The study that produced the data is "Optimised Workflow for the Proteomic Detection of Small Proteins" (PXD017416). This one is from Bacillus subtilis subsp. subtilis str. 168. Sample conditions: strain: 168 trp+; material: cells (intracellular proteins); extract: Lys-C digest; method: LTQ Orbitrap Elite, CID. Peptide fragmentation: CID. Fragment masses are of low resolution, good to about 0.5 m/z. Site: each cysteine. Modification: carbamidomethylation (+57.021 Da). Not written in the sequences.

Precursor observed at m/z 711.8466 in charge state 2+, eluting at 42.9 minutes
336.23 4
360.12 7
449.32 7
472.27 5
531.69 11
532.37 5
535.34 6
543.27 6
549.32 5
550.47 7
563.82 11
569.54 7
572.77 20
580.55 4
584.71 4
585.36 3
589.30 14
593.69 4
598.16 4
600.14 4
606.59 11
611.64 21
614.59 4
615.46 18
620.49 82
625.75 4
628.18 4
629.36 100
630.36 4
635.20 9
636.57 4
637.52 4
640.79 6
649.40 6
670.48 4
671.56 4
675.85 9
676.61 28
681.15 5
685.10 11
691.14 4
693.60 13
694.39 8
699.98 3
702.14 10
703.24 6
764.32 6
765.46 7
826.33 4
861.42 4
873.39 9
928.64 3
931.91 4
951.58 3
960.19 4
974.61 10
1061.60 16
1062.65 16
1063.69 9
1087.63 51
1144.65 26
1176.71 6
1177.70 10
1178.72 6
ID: DRAEASNETIGLF
Probability: 99%
Calculated monoisotopic mass: 1421.6787 Da
Mass error: -0.0 ppm
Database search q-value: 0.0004
Organism: Bacillus subtilis
Observed mass: 1421.679 Da
Stretches of unproven order: D1-E4, S6-E8
Assigned peaks: {"b(12)++": 629.36, "b(12)-H2O++": 620.49, "b(10)+": 1087.63, "b(11)+": 1144.65, "y(10)-H2O+": 1062.65, "b(9)+": 974.61, "b(8)+": 873.39, "y(10)-H2O+ isotope": 1063.69, "y(5)+": 550.47, "y(4)+": 449.32, "b(5)+": 543.27, "y(5)-H2O+": 532.37, "b(4)+": 472.27, "y(3)+": 336.23, "y(9)+": 951.58}